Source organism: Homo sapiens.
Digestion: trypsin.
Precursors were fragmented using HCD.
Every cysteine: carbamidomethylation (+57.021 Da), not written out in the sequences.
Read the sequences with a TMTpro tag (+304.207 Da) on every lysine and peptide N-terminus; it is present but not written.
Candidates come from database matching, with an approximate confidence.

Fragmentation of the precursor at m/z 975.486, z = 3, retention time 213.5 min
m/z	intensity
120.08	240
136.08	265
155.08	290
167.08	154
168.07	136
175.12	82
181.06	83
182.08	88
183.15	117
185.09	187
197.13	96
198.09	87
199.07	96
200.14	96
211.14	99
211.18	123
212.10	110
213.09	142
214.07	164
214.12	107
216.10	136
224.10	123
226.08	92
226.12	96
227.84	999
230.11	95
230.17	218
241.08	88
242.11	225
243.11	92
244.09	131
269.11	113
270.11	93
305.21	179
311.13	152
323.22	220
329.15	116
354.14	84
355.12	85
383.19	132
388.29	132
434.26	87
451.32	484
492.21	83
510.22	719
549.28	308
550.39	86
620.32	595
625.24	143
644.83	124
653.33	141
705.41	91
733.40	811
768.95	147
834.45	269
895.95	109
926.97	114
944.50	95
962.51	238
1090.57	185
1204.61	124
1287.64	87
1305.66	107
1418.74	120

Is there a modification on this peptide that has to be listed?
No, none.

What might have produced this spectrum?
EDAITQQNTIQNEAVNLLDPGSSY - 0.99

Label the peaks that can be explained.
{"136.08": "imm Y", "182.08": "y1", "224.10": "int(PGS-H2O)", "242.11": "int(PGS)", "269.11": "y2", "270.11": "int(DPG)", "305.21": "whole tag", "329.15": "int(PGSS)", "383.19": "int(LDPG)", "434.26": "b1", "492.21": "y5-H2O", "510.22": "y5", "549.28": "b2", "620.32": "b3", "625.24": "y6", "705.41": "a4", "733.40": "b4", "834.45": "b5", "944.50": "b6-H2O", "962.51": "b6", "1090.57": "b7", "1204.61": "b8", "1287.64": "b9-H2O", "1305.66": "b9", "1418.74": "b10"}

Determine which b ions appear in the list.
b1, b2, b3, b4, b5, b6, b7, b8, b9 and b10.